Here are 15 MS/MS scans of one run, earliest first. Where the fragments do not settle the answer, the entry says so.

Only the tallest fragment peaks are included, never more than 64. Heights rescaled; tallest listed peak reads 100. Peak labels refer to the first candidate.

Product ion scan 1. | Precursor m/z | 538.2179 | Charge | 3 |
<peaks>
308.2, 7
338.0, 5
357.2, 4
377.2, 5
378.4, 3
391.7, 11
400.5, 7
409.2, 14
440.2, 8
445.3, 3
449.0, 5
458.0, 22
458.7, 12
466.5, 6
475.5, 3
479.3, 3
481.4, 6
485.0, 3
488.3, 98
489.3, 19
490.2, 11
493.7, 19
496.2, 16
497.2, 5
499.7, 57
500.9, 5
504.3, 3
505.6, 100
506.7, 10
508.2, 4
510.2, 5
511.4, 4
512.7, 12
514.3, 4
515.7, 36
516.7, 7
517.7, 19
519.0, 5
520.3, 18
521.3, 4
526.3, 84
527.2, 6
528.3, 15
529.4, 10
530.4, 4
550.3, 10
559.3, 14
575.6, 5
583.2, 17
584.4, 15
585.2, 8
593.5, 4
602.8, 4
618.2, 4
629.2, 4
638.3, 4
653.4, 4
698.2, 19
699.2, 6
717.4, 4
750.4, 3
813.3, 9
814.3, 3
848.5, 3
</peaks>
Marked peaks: 409.2 y3+; 496.2 y4+; 583.2 y5+; 698.2 y6+; 813.3 y7+; 458.0 b8++; 515.7 b9++; 559.3 b10++; 514.3 b5-H3PO4+; 391.7 b7-H2O++; 510.2 b10-H3PO4++; 550.3 b10-H2O++; 505.6 precursor-H3PO4+++; 497.2 y4+ isotope; 699.2 y6+ isotope; 814.3 y7+ isotope
Assignment: IGHHS(+79.97)TSDDSSAYR, probability 65% or IGHHSTS(+79.97)DDSSAYR, probability 20% or IGHHST(+79.97)SDDSSAYR, probability 15%
Same sequence; the site is what is uncertain.

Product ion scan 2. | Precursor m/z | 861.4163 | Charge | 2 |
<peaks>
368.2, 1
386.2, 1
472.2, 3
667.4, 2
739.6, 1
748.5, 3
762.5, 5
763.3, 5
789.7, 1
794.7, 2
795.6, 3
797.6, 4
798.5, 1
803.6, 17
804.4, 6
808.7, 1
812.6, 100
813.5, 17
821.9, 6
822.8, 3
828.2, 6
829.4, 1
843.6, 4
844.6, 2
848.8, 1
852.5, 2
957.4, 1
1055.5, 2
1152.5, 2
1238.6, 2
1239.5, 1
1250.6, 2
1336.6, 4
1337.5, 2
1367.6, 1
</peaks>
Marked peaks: 472.2 y4+; 1336.6 y12+; 797.6 y14++; 667.4 b6+; 1250.6 b11+; 957.4 y9-H3PO4+; 1238.6 y12-H3PO4+; 1367.6 y13-H3PO4+; 748.5 y14-H3PO4++; 1152.5 b11-H3PO4+; 812.6 precursor-H3PO4++; 1337.5 y12+ isotope
Assignment: KKEPAISSQNS(+79.97)PEAR, probability 60% or KKEPAISS(+79.97)QNSPEAR, probability 15% or KKEPAIS(+79.97)SQNSPEAR, probability 15%
Same sequence; the site is what is uncertain.

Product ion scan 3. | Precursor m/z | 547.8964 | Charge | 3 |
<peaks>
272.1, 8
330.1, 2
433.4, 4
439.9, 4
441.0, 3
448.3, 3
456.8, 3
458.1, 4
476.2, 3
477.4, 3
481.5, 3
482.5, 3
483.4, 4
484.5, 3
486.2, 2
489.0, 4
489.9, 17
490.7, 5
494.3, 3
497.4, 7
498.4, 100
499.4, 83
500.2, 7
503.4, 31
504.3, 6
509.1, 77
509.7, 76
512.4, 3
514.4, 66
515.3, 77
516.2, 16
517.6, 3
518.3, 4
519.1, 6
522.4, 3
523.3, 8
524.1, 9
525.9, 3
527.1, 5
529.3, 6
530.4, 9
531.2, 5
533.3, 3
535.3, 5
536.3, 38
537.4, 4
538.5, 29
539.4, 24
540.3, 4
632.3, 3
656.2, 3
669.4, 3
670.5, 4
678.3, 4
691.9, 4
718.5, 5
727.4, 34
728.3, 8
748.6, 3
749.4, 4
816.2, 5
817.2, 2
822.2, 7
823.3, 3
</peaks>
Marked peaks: 503.4 y4+; 632.3 y5+; 727.4 y12++; 527.1 b5+; 822.2 b7+; 456.8 b9-H3PO4++; 515.3 precursor-H3PO4+++; 504.3 y4+ isotope; 823.3 b7+ isotope
Assignment: STNSHQS(+79.97)STENELK, probability 50% or STNSHQSS(+79.97)TENELK, probability 30% or STNS(+79.97)HQSSTENELK, probability 15%
Same sequence; the site is what is uncertain.

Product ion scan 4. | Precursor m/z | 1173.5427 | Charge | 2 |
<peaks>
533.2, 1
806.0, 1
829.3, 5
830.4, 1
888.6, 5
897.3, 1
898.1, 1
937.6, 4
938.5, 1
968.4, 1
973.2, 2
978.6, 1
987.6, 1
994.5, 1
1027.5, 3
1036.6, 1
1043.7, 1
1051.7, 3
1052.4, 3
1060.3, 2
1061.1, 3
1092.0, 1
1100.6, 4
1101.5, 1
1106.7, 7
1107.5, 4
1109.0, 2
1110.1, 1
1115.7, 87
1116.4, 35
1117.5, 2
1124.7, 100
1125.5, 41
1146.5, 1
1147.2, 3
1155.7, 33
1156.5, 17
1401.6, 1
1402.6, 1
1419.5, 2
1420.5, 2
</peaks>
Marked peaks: 829.3 y7+; 937.6 y17++; 1109.0 y21++; 888.6 y17-H3PO4++; 1051.7 b21-H3PO4++; 1124.7 precursor-H3PO4++; 830.4 y7+ isotope
Assignment: ENSAAPSPGRPQSAS(+79.97)PAKEEQK, probability 60% or ENSAAPS(+79.97)PGRPQSASPAKEEQK, probability 15% or ENSAAPSPGRPQS(+79.97)ASPAKEEQK, probability 10%
Same sequence; the site is what is uncertain.

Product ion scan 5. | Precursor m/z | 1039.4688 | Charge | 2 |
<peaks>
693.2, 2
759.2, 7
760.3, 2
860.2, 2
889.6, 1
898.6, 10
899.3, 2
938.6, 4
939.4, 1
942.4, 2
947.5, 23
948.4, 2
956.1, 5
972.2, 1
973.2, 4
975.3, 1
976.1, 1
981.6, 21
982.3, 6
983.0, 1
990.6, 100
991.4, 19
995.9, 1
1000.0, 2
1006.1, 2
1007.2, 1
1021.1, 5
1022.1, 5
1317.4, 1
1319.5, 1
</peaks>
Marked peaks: 759.2 y7+; 973.2 y9+; 898.6 y17-H2O++; 693.2 b7-H3PO4+; 990.6 precursor-H3PO4++; 760.3 y7+ isotope
Assignment: S(+79.97)PPREGSQGELTPANSQSR, probability 55% or SPPREGS(+79.97)QGELTPANSQSR, probability 30%
Same sequence; the site is what is uncertain.

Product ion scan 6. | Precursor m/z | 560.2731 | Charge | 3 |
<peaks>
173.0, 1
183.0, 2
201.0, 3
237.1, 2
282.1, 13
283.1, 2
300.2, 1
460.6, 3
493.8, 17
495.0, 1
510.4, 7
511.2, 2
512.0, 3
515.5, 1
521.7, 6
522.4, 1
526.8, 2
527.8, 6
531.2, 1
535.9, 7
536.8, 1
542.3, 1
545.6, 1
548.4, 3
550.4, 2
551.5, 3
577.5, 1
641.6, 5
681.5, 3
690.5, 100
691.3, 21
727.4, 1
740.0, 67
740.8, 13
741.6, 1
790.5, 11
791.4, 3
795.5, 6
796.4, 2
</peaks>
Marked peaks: 690.5 y13++; 740.0 y14++; 493.8 y14+++; 790.5 y15++; 201.0 b2+; 282.1 b3-H2O+
Assignment: VTVPEAQAKS(+79.97)PTAGDK, probability 75% or VTVPEAQAKSPT(+79.97)AGDK, probability 10%
Same sequence; the site is what is uncertain.

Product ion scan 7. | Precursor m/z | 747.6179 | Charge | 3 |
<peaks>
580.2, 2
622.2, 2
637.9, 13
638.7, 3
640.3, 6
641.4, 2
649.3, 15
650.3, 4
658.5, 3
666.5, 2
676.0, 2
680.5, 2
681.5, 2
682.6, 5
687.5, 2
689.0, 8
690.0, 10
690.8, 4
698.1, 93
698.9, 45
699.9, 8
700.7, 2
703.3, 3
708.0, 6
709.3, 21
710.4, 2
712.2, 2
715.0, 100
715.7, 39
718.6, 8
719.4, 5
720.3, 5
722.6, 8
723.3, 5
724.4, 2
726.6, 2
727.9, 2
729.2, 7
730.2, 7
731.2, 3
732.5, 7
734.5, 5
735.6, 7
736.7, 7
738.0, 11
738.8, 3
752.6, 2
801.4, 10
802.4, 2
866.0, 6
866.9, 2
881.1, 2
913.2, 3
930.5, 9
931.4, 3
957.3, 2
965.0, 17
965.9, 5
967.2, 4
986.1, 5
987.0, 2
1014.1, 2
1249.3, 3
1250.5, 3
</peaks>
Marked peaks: 640.3 y5+; 967.2 y8+; 986.1 y17++; 580.2 b11++; 637.9 b12++; 801.4 b15++; 866.0 b16++; 930.5 b17++; 622.2 y5-H2O+; 965.0 b18-H3PO4++; 715.0 precursor-H3PO4+++; 641.4 y5+ isotope
Assignment: AAQS(+79.97)PQQHSSGDPTEEES(+79.97)PV, probability 70% or AAQSPQQHS(+79.97)SGDPTEEES(+79.97)PV, probability 10% or AAQSPQQHSS(+79.97)GDPTEEES(+79.97)PV, probability 10%
Same sequence; the site is what is uncertain.

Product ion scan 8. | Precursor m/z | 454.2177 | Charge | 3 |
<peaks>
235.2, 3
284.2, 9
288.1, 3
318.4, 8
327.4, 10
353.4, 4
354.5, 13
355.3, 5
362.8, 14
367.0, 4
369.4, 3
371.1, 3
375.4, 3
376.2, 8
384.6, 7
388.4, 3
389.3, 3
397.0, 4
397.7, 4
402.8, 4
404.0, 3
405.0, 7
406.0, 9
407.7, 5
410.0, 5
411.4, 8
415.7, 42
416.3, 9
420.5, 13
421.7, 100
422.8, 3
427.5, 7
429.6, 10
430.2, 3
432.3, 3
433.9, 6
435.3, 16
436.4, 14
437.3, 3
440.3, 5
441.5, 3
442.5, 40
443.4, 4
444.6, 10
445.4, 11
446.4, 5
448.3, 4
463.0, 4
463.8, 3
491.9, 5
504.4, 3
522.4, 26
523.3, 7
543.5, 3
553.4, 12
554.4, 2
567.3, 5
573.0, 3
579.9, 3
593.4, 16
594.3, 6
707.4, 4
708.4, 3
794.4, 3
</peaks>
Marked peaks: 435.3 y3+; 522.4 y4+; 593.4 y5+; 707.4 y6+; 354.5 y6++; 794.4 y7+; 567.3 b4+; 284.2 b4++; 420.5 b7++; 235.2 b4-H3PO4++; 421.7 precursor-H3PO4+++; 523.3 y4+ isotope; 594.3 y5+ isotope
Assignment: RKS(+79.97)DSNASFLR, probability 98%
Molecular formula: C53H90N19O21P

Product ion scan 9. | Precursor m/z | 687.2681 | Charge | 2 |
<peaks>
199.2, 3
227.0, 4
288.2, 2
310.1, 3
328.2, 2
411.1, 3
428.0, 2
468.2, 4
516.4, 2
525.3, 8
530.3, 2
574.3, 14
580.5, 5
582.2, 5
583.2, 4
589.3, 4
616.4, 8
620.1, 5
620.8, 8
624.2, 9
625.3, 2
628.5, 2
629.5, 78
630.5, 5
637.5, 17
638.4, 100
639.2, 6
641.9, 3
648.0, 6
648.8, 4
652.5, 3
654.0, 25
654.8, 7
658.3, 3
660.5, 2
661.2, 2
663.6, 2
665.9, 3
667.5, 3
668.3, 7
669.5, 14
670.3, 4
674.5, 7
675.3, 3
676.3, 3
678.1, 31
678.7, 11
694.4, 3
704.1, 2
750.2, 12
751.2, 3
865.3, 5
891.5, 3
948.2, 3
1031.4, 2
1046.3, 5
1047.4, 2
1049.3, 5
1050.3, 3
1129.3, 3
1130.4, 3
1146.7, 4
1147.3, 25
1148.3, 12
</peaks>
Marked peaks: 468.2 y4+; 750.2 y6+; 1147.3 y9+; 574.3 y9++; 227.0 b2+; 328.2 b3+; 624.2 b5+; 948.2 y8-H3PO4+; 1049.3 y9-H3PO4+; 525.3 y9-H3PO4++; 199.2 a2+; 638.4 precursor-H3PO4++; 678.1 precursor-H2O++; 625.3 b5+ isotope; 751.2 y6+ isotope; 1050.3 y9-H3PO4+ isotope; 1148.3 y9+ isotope
Assignment: LITT(+79.97)DS(+79.97)DGTYK, probability 80% or LIT(+79.97)TDS(+79.97)DGTYK, probability 5% or LITT(+79.97)DSDGT(+79.97)YK, probability 5%
Same sequence; the site is what is uncertain.

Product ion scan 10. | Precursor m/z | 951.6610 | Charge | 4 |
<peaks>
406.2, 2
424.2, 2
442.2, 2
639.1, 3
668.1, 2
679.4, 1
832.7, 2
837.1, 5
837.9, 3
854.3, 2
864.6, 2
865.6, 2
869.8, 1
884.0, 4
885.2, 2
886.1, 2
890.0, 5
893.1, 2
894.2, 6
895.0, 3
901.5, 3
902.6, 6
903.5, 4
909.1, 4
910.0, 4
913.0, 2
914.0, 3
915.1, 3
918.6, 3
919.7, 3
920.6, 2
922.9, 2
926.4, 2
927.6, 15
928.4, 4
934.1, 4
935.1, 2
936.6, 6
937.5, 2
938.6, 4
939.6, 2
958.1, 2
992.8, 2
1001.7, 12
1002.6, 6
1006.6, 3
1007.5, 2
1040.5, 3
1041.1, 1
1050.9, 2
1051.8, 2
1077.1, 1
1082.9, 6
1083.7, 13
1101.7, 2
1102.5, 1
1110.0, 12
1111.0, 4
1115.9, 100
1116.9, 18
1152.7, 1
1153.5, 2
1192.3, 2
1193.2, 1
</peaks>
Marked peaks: 1001.7 y19++; 1101.7 y21++; 1115.9 y31+++; 442.2 b4-H2O+; 927.6 precursor-H3PO4++++
Assignment: ETTQPETC(+57.02)DGHGC(+57.02)ETVSPSNSATPVSLGVQS(+79.97)PEHK, probability 55% or ETTQPETC(+57.02)DGHGC(+57.02)ETVSPSNSATPVS(+79.97)LGVQSPEHK, probability 10% or ETTQPETC(+57.02)DGHGC(+57.02)ETVSPSNSAT(+79.97)PVSLGVQSPEHK, probability 10% or ETTQPETC(+57.02)DGHGC(+57.02)ETVS(+79.97)PSNSATPVSLGVQSPEHK, probability 5%
Same sequence; the site is what is uncertain.

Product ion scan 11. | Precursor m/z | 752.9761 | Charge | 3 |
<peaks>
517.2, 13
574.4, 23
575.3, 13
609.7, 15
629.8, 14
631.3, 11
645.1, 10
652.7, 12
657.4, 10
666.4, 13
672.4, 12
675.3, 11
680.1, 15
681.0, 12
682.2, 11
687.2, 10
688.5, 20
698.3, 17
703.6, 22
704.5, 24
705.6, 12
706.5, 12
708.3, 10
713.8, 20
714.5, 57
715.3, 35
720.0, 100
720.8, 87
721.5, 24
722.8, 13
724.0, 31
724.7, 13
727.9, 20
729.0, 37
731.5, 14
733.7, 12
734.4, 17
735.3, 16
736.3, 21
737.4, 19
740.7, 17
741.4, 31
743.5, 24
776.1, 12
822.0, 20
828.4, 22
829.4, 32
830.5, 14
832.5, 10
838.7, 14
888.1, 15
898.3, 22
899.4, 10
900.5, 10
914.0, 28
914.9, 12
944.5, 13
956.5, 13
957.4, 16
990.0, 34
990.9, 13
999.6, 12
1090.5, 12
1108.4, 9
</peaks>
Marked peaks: 517.2 y5+; 698.3 y6+; 898.3 y8+; 999.6 y9+; 776.1 y13++; 832.5 y14++; 990.0 y17++; 629.8 b10++; 724.0 b12++; 631.3 b11-H3PO4++; 731.5 b13-H3PO4++; 822.0 b14-H3PO4++; 720.0 precursor-H3PO4+++; 899.4 y8+ isotope
Assignment: DYGEELRS(+79.97)PMTSLT(+79.97)PGESK, probability 75% or DYGEELRS(+79.97)PMTS(+79.97)LTPGESK, probability 10%
Same sequence; the site is what is uncertain.

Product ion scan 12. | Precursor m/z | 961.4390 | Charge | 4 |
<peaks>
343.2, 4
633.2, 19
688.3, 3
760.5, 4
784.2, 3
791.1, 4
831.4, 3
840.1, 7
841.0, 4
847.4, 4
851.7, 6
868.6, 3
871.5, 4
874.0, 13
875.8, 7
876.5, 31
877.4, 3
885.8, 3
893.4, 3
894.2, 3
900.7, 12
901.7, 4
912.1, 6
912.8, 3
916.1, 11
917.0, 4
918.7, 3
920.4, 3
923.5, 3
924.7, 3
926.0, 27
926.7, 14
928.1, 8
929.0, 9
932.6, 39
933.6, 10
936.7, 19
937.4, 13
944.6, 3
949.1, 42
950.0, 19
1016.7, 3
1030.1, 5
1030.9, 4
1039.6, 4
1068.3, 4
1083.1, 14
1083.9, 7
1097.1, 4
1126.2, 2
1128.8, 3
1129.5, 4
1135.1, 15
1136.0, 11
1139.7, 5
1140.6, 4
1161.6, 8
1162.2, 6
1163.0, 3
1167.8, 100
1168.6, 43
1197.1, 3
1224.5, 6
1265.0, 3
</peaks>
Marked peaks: 688.3 y6+; 900.7 y16++; 949.1 y17++; 633.2 y17+++; 1039.6 y18++; 1083.1 y19++; 1139.7 y20++; 1197.1 y21++; 874.0 y23+++; 1167.8 y30+++; 343.2 b4+; 1224.5 b11+; 791.1 b15-H3PO4++; 932.6 b25-H2O+++; 937.4 precursor-H3PO4++++
Assignment: ATAVPDS(+79.97)LC(+57.02)KTPEDIST(+79.97)PPEGTKPC(+57.02)LQTPVTSER, probability 35% or ATAVPDSLC(+57.02)KT(+79.97)PEDIST(+79.97)PPEGTKPC(+57.02)LQTPVTSER, probability 25% or ATAVPDS(+79.97)LC(+57.02)KTPEDIS(+79.97)TPPEGTKPC(+57.02)LQTPVTSER, probability 10% or ATAVPDSLC(+57.02)KT(+79.97)PEDIS(+79.97)TPPEGTKPC(+57.02)LQTPVTSER, probability 5%
Same sequence; the site is what is uncertain.

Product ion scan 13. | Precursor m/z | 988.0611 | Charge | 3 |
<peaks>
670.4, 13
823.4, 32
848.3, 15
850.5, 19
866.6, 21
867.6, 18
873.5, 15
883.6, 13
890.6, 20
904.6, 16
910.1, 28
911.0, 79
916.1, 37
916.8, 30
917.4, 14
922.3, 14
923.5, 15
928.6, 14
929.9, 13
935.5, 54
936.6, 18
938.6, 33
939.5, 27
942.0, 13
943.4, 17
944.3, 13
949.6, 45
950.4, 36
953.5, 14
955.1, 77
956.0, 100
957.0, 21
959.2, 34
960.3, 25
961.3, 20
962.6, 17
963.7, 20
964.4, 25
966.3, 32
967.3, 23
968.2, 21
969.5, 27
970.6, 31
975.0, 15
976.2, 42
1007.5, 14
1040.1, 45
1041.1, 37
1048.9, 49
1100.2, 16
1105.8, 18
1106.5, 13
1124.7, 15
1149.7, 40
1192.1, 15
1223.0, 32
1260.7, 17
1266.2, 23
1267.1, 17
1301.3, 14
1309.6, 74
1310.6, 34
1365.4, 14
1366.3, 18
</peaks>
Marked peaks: 976.2 y8+; 670.4 y11++; 911.0 y15++; 1048.9 y17++; 1105.8 y18++; 1223.0 y20++; 1266.2 y21++; 1309.6 y22++; 959.2 y24+++; 935.5 y16-H3PO4++; 1100.2 y19-H3PO4++; 1260.7 y22-H3PO4++; 848.3 b8-H2O+; 873.5 y22+++ or y14-H2O++
Assignment: SEQSSM(+15.99)SIEFGQES(+79.97)PEHSFAM(+15.99)DFSR, probability 85%
Molecular formula: C120H177N32O50PS2

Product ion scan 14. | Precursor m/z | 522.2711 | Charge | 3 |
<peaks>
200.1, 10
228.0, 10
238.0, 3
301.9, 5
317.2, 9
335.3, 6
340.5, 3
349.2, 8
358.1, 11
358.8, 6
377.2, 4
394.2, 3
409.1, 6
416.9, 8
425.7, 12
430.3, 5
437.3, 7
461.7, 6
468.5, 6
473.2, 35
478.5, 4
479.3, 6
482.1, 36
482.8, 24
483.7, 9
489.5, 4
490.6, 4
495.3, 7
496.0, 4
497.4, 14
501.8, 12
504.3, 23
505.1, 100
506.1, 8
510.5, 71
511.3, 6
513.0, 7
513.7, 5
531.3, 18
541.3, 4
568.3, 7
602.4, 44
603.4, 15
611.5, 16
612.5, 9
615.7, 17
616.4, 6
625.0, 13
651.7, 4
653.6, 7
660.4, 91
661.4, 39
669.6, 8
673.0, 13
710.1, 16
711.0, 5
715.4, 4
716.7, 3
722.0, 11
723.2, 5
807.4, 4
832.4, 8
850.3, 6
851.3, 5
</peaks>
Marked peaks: 317.2 y3+; 430.3 y4+; 531.3 y5+; 602.4 y6+; 715.4 y7+; 358.1 y7++; 437.3 y9++; 501.8 y10++; 228.0 b2+; 850.3 b8+; 425.7 b8++; 482.1 b9++; 710.1 b14++; 832.4 b8-H2O+; 473.2 b9-H2O++; 615.7 b12-H2O++; 200.1 a2+; 625.0 b12++ or y12-H2O++; 603.4 y6+ isotope
Assignment: NLAS(+79.97)PEGTLATLGLK, probability 99%
Molecular formula: C65H114N17O25P

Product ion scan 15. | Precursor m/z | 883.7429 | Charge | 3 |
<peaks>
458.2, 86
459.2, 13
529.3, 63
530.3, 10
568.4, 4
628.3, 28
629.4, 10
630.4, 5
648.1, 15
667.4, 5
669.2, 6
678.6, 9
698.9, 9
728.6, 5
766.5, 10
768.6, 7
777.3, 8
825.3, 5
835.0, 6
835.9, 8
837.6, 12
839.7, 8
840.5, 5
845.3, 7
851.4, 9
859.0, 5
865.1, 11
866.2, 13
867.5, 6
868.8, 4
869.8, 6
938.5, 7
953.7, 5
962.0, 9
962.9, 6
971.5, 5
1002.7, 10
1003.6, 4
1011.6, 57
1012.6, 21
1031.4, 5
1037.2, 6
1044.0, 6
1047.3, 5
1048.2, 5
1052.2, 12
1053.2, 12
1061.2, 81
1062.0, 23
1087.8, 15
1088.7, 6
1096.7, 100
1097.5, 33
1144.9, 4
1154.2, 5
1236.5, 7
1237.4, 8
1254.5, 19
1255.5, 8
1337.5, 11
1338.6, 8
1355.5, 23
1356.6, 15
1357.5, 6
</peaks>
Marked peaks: 458.2 y4+; 529.3 y5+; 628.3 y6+; 971.5 y9+; 648.1 y12++; 698.9 y13++; 825.3 b7+; 1254.5 b11+; 1355.5 b12+; 678.6 b12++; 962.0 b17++; 1011.6 b18++; 1061.2 b19++; 1096.7 b20++; 1144.9 b21++; 1037.2 b9-NH3+; 1236.5 b11-H2O+; 1337.5 b12-H2O+; 669.2 b12-H2O++; 1052.2 b19-H2O++; 851.4 precursor-H3PO4+++; 459.2 y4+ isotope; 530.3 y5+ isotope; 1255.5 b11+ isotope; 1338.6 b12-H2O+ isotope; 1356.6 b12+ isotope
Assignment: TGLC(+57.02)S(+79.97)PEDNSLTPLLDEVVAPEGR, probability 80% or T(+79.97)GLC(+57.02)SPEDNSLTPLLDEVVAPEGR, probability 5%
Same sequence; the site is what is uncertain.

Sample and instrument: Organism(s): Mus musculus. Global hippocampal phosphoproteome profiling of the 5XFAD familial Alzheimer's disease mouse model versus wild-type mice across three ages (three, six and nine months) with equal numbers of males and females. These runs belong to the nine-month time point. The sample: material: hippocampus; time: 9 months of age; extract: TiO2-enriched phosphopeptides. Proteolytic enzyme: trypsin. MS2 spectra: CID, acquired on LTQ Orbitrap Elite. The fragment scans are low resolution (about ±0.5 m/z).